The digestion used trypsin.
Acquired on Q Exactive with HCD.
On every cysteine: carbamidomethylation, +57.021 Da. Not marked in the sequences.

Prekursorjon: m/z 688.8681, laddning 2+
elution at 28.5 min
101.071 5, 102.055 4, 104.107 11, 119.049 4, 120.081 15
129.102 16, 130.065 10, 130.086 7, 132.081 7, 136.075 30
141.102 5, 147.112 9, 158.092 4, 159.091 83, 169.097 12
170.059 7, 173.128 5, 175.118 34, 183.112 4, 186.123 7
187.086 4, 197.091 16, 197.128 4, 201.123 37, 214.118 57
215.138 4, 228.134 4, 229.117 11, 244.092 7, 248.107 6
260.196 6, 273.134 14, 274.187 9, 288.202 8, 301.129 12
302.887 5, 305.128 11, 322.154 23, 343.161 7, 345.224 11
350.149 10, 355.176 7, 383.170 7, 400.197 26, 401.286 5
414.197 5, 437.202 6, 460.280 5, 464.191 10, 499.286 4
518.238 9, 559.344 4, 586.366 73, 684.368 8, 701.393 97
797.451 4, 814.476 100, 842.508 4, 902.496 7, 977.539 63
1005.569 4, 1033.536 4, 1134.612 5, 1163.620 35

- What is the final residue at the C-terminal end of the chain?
  The residue is arginine (R).

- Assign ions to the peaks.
  y1 +R = 175.12; y2 +I = 288.20; y3 +L = 401.29; y5 +GQ = 586.37; y6 +N(+0.98) = 701.39; y7 +L = 814.48; y8 +Y = 977.54; y9 +W = 1163.62; b2 +VN = 214.12; b3 +W = 400.20; y1-NH3 = 158.09; y6-NH3 = 684.37; y7-NH3 = 797.45; b2-NH3 = 197.09; b3-NH3 = 383.17; a2 = 186.12; int(LN(+0.98)-CO) = 201.12; int(LN(+0.98)) = 229.12; int(NW-CO) = 273.13; int(NW) = 301.13; int(WY-CO) = 322.15; int(WY) = 350.15; int(LN(+0.98)GQ) = 414.20; int(NWY) = 464.19; imm. Q = 101.07; imm. Y = 136.08; imm. W = 159.09

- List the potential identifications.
  1) VNWYLN(+0.98)GQLIR | 99%

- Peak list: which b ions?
  b2 and b3.